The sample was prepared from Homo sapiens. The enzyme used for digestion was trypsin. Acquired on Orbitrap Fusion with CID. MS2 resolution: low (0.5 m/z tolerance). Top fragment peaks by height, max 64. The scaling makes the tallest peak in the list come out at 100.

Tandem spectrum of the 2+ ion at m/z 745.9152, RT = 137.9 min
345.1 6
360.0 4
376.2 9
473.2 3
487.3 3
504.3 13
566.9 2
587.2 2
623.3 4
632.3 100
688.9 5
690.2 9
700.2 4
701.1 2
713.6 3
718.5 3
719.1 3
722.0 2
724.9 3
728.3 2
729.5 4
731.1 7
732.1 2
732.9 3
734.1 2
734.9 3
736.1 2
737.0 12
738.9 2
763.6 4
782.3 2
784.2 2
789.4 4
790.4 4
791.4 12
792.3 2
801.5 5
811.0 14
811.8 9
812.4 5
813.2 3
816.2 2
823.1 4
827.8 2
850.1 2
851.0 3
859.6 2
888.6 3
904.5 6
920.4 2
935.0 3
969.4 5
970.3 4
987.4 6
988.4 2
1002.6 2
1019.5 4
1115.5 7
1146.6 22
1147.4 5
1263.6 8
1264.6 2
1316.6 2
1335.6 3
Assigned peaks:
- y1 +K(tmt), 376.2
- y2 +Q, 504.3
- y3 +W, 690.2
- y4 +T, 791.4
- y5 +L, 904.5
- y6 +D, 1019.5
- y8 +PF, 1263.6
- y8^2, 632.3
- y9^2 +L, 688.9
- b5, 587.2
- b6 +L, 700.2
- b7 +T, 801.5
- b8 +W, 987.4
- b9 +Q, 1115.5
- y2-NH3, 487.3
- b8-H2O, 969.4
- precursor-H2O^2, 737.0
- b6 M+1, 701.1
- y4 M+1, 792.3
- b8 M+1, 988.4
- y8 M+1, 1264.6
Ranked matches: {"NLPFDLTWQK(tmt)": "secure"}
Modified residues: a TMT 6/10/11-plex tag on K10
Monoisotopic mass: 1489.8132 Da
Share of listed intensity explained: 57%
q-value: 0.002
Protein: Myelin expression factor 2 (MYEF2, Q9P2K5)
Residues: 529-538
Protein's organism: Homo sapiens